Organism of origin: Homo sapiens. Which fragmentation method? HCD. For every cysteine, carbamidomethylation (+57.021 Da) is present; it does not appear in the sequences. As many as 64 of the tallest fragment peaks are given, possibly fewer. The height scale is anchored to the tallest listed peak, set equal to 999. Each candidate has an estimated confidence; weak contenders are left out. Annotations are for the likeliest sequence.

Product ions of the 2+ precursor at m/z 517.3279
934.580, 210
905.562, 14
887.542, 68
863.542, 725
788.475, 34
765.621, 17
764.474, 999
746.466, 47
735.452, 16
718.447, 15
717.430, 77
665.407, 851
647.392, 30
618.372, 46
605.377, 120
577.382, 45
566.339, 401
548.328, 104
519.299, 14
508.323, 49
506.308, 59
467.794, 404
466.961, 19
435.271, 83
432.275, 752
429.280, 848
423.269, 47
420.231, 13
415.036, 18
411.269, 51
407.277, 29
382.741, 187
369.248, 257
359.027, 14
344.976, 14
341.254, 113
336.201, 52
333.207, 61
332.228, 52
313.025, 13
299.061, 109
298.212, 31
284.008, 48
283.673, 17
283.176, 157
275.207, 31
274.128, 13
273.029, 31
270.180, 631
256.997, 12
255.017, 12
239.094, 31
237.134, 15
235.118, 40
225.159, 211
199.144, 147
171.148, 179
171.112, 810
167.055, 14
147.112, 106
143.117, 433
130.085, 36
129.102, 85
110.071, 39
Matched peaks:
764.474 → y7
665.407 → y6
429.280 → y4
171.112 → b2
432.275 → y8 2+
863.542 → y8
270.180 → b3
143.117 → a2
467.794 → y9 2+
566.339 → y5
369.248 → b4
934.580 → y9
382.741 → y7 2+
171.148 → internal VV-CO
283.176 → internal PGK
199.144 → internal VV
605.377 → b6
341.254 → a4
147.112 → y1
129.102 → y1-H2O
435.271 → b9-H2O 2+
887.542 → b9
333.207 → y6 2+
336.201 → internal VVH
332.228 → y3
411.269 → y4-H2O
508.323 → precursor-H2O 2+
577.382 → a6
235.118 → internal HP
110.071 → Imm-H
130.085 → y1-NH3
275.207 → y2
298.212 → internal VVV
283.673 → y5 2+
237.134 → internal VH
420.231 → internal HPGK
Peptide candidates:
  VAVVVHPGKK 99%
Precursor mass error: -3.0 ppm
Taxon: Homo sapiens
Observed mass: 1032.641 Da